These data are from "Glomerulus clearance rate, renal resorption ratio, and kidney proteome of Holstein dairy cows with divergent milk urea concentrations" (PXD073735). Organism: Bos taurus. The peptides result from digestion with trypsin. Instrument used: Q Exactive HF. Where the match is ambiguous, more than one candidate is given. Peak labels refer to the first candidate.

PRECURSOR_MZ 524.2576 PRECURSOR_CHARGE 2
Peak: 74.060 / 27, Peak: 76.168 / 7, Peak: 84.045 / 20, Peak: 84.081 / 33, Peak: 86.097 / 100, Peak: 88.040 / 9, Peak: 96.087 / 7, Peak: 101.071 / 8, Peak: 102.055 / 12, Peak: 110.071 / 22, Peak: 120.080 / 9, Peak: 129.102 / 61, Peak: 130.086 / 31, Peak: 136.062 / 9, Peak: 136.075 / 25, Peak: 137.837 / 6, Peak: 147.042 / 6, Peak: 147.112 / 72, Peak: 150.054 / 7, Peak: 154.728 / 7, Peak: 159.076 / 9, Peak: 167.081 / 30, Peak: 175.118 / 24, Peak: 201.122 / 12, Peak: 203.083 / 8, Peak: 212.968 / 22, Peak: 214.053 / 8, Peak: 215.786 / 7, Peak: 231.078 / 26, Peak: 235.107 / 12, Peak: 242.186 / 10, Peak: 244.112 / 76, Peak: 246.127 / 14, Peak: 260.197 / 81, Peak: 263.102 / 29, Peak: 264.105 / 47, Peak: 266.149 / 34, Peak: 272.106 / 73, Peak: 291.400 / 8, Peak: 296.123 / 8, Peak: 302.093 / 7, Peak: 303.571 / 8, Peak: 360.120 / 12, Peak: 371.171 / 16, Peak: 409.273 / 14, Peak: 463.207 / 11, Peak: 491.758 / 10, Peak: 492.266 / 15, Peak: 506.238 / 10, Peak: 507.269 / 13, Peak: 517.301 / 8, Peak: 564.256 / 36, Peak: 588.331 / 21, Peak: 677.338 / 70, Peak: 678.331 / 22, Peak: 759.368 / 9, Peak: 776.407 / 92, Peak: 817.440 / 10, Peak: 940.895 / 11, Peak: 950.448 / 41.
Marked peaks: {"74.060": "immonium T", "86.097": "immonium L/I", "175.118": "y1", "244.112": "a2", "272.106": "b2", "371.171": "b3", "463.207": "y3", "564.256": "y4", "677.338": "y5", "776.407": "y6", "950.448": "y7"}
Top candidate: PC[Propionamide]VLTNC[Propionamide]R (99%)
Calculated mass: 1046.5001 Da
Error: +0.5 ppm
Intensity explained: 39%
Bonds covered: 6 of 7
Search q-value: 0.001
Source protein: 4-trimethylaminobutyraldehyde dehydrogenase (ALDH9A1, Q2KJH9)
Neutral mass: 1046.501 Da
Order not shown by the fragments: N6-C7